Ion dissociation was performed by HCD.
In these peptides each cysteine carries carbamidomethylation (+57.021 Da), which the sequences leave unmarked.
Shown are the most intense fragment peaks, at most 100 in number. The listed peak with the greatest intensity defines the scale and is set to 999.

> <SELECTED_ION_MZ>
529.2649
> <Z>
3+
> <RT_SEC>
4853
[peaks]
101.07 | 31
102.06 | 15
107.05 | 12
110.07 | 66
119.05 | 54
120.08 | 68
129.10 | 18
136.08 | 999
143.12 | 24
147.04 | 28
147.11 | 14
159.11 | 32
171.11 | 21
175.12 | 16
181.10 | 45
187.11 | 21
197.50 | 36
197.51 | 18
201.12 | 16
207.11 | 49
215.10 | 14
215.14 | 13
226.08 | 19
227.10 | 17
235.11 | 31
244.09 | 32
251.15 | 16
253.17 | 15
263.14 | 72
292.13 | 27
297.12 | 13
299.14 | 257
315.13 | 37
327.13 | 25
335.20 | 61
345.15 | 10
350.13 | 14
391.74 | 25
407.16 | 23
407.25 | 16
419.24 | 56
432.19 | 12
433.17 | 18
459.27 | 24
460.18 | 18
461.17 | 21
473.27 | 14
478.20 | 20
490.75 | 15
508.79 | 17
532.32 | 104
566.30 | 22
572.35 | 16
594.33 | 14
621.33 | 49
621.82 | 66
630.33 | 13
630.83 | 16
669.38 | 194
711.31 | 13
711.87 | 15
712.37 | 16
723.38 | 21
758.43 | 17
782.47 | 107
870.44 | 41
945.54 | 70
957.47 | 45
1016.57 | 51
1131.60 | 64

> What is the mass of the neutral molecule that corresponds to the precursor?
It is 1584.773 Da, since (m/z − 1.00728) × 3 gives that value.

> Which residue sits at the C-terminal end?
F = phenylalanine.

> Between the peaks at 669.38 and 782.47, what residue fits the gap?
A residue mass of 113.08, that of leucine or isoleucine (L/I), matches the observed gap of 113.09.

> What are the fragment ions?
136.08 immonium Y
299.14 a2+
669.38 y5+
782.47 y6+
532.32 y4+
263.14 y2+
945.54 y7+
120.08 immonium F
621.82 y10-NH3++
110.07 immonium H
1131.60 y9+
335.20 y5++
419.24 y3+
1016.57 y8+
207.11 int. AY-CO
315.13 int. QN(+0.98)A
244.09 int. QN(+0.98)
235.11 int. AY
101.07 immonium Q
292.13 int. YQ
327.13 b2+
391.74 y6++
407.16 int. YQN(+0.98)
566.30 y9++
478.20 int. YQN(+0.98)A
508.79 y8++
407.25 int. HLR
712.37 y11++ isotope
251.15 int. LH
630.83 y10++ isotope
711.87 y11++
350.13 int. N(+0.98)AY
473.27 y7++
630.33 y10++

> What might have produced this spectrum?
YYQN(+0.98)AYLHLRPF
Posterior probability: 0.99